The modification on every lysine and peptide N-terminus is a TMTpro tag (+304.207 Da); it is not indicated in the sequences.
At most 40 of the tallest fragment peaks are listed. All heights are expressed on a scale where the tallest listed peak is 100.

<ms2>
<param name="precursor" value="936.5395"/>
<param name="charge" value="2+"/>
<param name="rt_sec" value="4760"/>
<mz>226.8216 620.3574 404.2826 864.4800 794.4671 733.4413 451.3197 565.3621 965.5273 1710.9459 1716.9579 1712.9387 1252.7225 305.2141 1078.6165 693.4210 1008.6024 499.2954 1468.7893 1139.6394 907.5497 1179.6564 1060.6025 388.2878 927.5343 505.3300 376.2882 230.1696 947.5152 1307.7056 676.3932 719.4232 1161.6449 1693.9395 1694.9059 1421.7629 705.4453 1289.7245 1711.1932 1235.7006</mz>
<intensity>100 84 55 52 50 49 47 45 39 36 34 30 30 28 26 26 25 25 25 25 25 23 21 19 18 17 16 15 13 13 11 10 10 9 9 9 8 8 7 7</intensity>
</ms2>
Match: VTDLMTLTQNK [99%]
Modified residues: only the fixed ones; Elemental formula: C69[13C]14H144N16[15N]4O25S; Backbone bonds with an ion: 10 of 10; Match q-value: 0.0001; Protein's organism: Bdellovibrio bacteriovorus; Precursor neutral mass: 1871.064 Da
Annotated peaks: [(305.2141, "intact tag"), (376.2882, "a1"), (404.2826, "b1"), (451.3197, "y1"), (505.3300, "b2"), (565.3621, "y2"), (620.3574, "b3"), (676.3932, "y3-NH3"), (693.4210, "y3"), (705.4453, "a4"), (733.4413, "b4"), (794.4671, "y4"), (864.4800, "b5"), (907.5497, "y5"), (927.5343, "p-H2O²⁺"), (947.5152, "b6-H2O"), (965.5273, "b6"), (1008.6024, "y6"), (1060.6025, "b7-H2O"), (1078.6165, "b7"), (1139.6394, "y7"), (1161.6449, "b8-H2O"), (1179.6564, "b8"), (1235.7006, "y8-NH3"), (1252.7225, "y8"), (1421.7629, "b10"), (1468.7893, "y10")]

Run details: The sample derives from Bdellovibrio bacteriovorus HD100. Recorded for this sample: strain: HD100 and K-12 MG1655; material: cell pellet; genotype: wild type; medium: Ca/HEPES buffer. Digestion was done with trypsin. Instrument used: Orbitrap Fusion Lumos.